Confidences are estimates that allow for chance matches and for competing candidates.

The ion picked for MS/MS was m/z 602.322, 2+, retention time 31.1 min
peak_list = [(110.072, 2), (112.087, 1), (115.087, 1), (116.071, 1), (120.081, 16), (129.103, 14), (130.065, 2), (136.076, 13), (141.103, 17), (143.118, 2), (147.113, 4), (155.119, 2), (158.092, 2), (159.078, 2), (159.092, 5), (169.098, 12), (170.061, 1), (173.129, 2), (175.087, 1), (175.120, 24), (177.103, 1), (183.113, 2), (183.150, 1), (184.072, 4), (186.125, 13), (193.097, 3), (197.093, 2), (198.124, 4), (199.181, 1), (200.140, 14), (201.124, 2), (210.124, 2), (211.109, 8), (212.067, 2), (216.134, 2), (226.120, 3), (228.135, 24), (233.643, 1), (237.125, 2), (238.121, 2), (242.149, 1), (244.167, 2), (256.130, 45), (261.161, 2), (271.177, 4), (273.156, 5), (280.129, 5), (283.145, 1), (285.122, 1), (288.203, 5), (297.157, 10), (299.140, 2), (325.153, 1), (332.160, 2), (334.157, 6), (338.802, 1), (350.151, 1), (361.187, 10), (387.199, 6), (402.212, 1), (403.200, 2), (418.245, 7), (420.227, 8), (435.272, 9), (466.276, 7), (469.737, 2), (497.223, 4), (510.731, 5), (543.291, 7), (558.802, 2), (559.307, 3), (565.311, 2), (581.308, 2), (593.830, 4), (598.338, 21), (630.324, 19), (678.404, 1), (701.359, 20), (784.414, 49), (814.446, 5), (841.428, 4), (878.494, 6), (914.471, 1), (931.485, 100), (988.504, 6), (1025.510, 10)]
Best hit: SK(+57.02)FWYFLR
Assignment confidence: tentative, 60%
Other contenders: (+57.02)-SKFWYFLR (speculative, 15%)
Interpreted peaks under the best match: Imm-R-NH3 (112.087); Imm-F (120.081); Imm-Y (136.076); y1-NH3 (158.092); Imm-W (159.092); y1 (175.120); b2-NH3 (256.130); internal FL (261.161); y2-NH3 (271.177); b2 (273.156); y2 (288.203); internal FW (334.157); internal WY (350.151); b3-H2O (402.212); b3-NH3 (403.200); y3-NH3 (418.245); b3 (420.227); y3 (435.272); internal FWY (497.223); y7++ (558.802); y4-NH3 (581.308); y4 (598.338); y5 (784.414); y6 (931.485)

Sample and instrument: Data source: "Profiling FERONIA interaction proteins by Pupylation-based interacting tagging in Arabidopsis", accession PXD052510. The sample under study is from Arabidopsis thaliana. Recorded for this sample: strain: Col-0; extract: anti-FLAG immunoprecipitation of pupylated proteins. The digest was prepared with trypsin. MS2 spectra: HCD, acquired on Orbitrap Fusion Lumos.